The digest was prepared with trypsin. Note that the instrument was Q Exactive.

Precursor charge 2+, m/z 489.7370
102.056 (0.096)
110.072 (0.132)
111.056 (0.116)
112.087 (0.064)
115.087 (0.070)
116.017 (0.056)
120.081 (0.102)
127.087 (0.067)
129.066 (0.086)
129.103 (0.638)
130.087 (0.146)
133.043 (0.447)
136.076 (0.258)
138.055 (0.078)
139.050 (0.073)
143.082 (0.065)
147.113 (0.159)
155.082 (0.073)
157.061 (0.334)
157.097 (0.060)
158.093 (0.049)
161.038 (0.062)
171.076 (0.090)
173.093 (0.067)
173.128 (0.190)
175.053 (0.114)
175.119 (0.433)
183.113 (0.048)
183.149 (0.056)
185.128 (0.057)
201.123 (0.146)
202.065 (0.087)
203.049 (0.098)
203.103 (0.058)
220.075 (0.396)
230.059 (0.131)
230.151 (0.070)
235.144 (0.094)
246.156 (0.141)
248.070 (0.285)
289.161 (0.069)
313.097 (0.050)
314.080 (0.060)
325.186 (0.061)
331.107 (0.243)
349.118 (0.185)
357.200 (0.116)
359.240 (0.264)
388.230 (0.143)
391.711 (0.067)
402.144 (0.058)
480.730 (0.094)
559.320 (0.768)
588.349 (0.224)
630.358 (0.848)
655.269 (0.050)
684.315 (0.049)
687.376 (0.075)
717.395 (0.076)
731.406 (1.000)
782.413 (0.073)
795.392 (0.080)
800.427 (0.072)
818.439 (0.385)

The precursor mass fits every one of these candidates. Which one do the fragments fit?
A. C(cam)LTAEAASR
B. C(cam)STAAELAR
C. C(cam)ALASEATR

Answer: B

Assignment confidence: secure
Fragment annotation:
175.119	y1
246.156	y2
359.240	y3
559.320	y5
630.358	y6
731.406	y7
818.439	y8
248.070	b2
349.118	b3
158.093	y1-NH3
357.200	y7-H2O(2+)
800.427	y8-H2O
230.059	b2-H2O
331.107	b3-H2O
402.144	b4-H2O
133.043	a1
220.075	a2
480.730	parent-H2O(2+)
115.087	int. AA-CO
143.082	int. AA
155.082	int. TA-H2O
173.093	int. TA
185.128	int. LA
102.056	immonium E
112.087	immonium R-NH3